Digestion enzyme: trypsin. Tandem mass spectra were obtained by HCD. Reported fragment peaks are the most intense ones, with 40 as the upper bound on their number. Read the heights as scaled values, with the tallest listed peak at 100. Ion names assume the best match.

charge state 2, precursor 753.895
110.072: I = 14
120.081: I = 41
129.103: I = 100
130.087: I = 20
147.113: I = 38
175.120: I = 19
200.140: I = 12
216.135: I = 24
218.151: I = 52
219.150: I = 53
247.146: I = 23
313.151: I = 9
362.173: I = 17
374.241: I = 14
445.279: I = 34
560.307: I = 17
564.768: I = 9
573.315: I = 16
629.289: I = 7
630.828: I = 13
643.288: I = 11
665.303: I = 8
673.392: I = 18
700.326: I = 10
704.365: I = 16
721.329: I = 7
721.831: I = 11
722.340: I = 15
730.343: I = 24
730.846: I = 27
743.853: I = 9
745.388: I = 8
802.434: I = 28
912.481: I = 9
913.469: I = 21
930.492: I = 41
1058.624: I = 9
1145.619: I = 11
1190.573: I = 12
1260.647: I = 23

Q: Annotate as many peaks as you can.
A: 129.103 -> y1-H2O, 219.150 -> a2, 218.151 -> y2, 930.492 -> y9, 120.081 -> imm(F), 147.113 -> y1, 445.279 -> y5, 802.434 -> y8, 216.135 -> int(SK), 1260.647 -> y12, 247.146 -> b2, 913.469 -> y9-NH3, 130.087 -> y1-NH3, 673.392 -> y7, 362.173 -> b3, 560.307 -> y6, 704.365 -> y13^2, 573.315 -> y11^2, 374.241 -> y4, 630.828 -> y12^2, 1190.573 -> b11, 200.140 -> y2-H2O, 1145.619 -> y11, 912.481 -> y9-H2O, 745.388 -> p-NH3^2

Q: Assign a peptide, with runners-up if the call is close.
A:
* VFDSKQELDAGVAK - 0.99

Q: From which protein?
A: Uncharacterized protein (CFC21_049516, A0A9R1G3J4), residues 211 to 224; it is shared, with other genes numbering 4.